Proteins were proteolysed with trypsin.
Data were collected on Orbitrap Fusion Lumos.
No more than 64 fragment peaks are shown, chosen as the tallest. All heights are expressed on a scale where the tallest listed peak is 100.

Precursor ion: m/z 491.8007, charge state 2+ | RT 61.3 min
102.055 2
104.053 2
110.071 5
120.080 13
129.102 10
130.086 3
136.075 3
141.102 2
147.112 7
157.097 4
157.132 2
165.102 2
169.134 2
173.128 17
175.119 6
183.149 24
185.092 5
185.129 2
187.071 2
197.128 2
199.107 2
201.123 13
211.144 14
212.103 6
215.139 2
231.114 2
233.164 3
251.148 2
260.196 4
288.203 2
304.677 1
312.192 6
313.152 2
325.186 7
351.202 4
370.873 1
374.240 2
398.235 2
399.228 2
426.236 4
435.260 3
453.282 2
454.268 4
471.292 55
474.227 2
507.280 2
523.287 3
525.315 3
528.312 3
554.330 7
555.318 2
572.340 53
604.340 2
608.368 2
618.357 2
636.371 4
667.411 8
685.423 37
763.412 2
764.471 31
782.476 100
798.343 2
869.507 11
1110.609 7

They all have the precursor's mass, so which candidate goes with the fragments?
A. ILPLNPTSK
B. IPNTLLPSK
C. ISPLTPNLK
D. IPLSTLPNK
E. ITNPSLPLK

C, ISPLTPNLK. b and y ions with a match: 3 for A, 6 for B, 10 for C, 6 for D and 6 for E.

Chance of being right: 0.99
Identified fragments:
m/z 129.102: y1-H2O
m/z 130.086: y1-NH3
m/z 147.112: y1
m/z 157.097: internal SP-CO
m/z 173.128: a2
m/z 183.149: internal PL-CO
m/z 185.092: internal SP
m/z 197.128: internal LT-H2O
m/z 199.107: internal TP
m/z 201.123: b2
m/z 211.144: internal PL
m/z 212.103: internal PN
m/z 215.139: internal LT
m/z 260.196: y2
m/z 312.192: internal PLT
m/z 313.152: internal TPN
m/z 325.186: internal PNL
m/z 374.240: y3
m/z 426.236: internal LTPN
m/z 435.260: y8²⁺
m/z 453.282: y4-H2O
m/z 454.268: y4-NH3
m/z 471.292: y4
m/z 523.287: internal PLTPN
m/z 554.330: y5-H2O
m/z 555.318: y5-NH3
m/z 572.340: y5
m/z 636.371: internal PLTPNL
m/z 667.411: y6-H2O
m/z 685.423: y6
m/z 764.471: y7-H2O
m/z 782.476: y7
m/z 869.507: y8